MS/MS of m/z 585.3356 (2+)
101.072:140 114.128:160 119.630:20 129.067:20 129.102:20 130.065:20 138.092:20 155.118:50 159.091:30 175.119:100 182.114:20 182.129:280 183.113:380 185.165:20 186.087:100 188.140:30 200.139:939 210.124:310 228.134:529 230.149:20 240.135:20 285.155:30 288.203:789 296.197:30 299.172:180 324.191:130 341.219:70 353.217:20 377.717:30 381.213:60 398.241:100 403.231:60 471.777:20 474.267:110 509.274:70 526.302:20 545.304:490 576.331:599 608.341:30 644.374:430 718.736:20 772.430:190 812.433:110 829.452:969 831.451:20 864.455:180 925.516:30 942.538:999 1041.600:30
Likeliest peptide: QVIGQVAADLR
P(correct): 99%
Mods: none; Theoretical neutral mass: 1168.6564 Da; Cleavages seen: 10 of 10; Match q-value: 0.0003; Measured neutral mass: 1168.657 Da; Residues whose order the peaks leave open: none
Fragment assignments: a1 (101.072), y1 (175.119), GQ internal (186.087), a2 (200.139), b2-H2O (210.124), b2 (228.134), GQV internal (285.155), y2 (288.203), IGQ internal (299.172), b3-NH3 (324.191), b3 (341.219), y7-H2O++ (377.717), b4-NH3 (381.213), b4 (398.241), y3 (403.231), y9++ (471.777), y4 (474.267), b5-NH3 (509.274), b5 (526.302), y5 (545.304), p-H2O++ (576.331), b6-NH3 (608.341), y6 (644.374), y7 (772.430), y8-NH3 (812.433), y8 (829.452), b9-H2O (864.455), y9-NH3 (925.516), y9 (942.538), y10 (1041.600)

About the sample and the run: Digestion protease: trypsin. Acquired on Q Exactive.